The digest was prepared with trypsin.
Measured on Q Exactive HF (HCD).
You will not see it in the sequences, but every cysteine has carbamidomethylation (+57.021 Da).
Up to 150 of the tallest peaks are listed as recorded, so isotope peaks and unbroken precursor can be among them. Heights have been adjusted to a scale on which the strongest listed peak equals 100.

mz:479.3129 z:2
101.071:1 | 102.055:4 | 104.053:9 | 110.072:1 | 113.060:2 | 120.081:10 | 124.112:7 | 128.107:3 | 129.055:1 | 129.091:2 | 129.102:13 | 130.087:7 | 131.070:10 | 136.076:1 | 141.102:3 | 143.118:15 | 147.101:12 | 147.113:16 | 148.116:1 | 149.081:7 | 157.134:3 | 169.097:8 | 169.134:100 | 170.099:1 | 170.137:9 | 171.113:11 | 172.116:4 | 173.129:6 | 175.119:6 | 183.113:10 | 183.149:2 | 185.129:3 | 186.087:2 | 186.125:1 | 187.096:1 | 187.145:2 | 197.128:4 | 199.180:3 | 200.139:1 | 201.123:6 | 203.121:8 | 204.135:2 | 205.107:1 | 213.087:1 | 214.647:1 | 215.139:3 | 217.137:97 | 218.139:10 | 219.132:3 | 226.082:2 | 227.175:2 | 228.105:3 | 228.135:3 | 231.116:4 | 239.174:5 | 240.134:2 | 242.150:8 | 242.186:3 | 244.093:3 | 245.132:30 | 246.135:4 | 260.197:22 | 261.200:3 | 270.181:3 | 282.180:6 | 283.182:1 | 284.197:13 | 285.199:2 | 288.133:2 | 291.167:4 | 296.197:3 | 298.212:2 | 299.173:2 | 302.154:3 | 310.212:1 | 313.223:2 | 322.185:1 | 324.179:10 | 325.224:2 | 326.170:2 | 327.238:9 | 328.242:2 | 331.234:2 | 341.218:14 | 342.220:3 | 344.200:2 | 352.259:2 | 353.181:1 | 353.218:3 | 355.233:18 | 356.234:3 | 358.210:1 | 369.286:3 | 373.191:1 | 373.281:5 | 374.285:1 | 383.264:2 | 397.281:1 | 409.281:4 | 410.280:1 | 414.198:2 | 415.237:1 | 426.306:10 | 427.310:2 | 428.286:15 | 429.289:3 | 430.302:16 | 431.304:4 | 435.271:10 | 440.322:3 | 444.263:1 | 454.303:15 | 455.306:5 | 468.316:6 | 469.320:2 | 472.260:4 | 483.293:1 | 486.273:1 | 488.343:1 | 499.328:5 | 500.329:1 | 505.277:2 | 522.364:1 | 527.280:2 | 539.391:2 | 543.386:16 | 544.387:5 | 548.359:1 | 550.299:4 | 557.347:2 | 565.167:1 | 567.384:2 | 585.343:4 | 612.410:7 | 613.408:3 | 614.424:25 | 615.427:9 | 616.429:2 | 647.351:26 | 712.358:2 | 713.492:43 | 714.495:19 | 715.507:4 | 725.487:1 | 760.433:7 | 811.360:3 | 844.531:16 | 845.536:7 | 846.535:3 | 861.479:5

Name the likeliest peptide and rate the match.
{"IMVALGLIK": "99%"}

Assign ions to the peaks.
104.053 [immonium M], 129.102 [y1-H2O], 130.087 [y1-NH3], 147.113 [y1], 148.116 [y1 iso1], 217.137 [a2], 218.139 [a2 iso1], 242.150 [int ALG], 242.186 [y2-H2O], 245.132 [b2], 246.135 [b2 iso1], 260.197 [y2], 261.200 [y2 iso1], 284.197 [int VAL], 285.199 [int VAL iso1], 302.154 [int MVA], 341.218 [int VALG], 342.220 [int VALG iso1], 344.200 [b3], 355.233 [int ALGL], 356.234 [int ALGL iso1], 373.281 [y3], 374.285 [y3 iso1], 397.281 [int LGLI], 415.237 [b4], 430.302 [y4], 431.304 [y4 iso1], 543.386 [y5], 544.387 [y5 iso1], 557.347 [a6], 585.343 [b6], 614.424 [y6], 615.427 [y6 iso1], 616.429 [y6 iso2], 713.492 [y7], 714.495 [y7 iso1], 844.531 [y8], 845.536 [y8 iso1], 846.535 [y8 iso2]

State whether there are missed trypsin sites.
None were missed.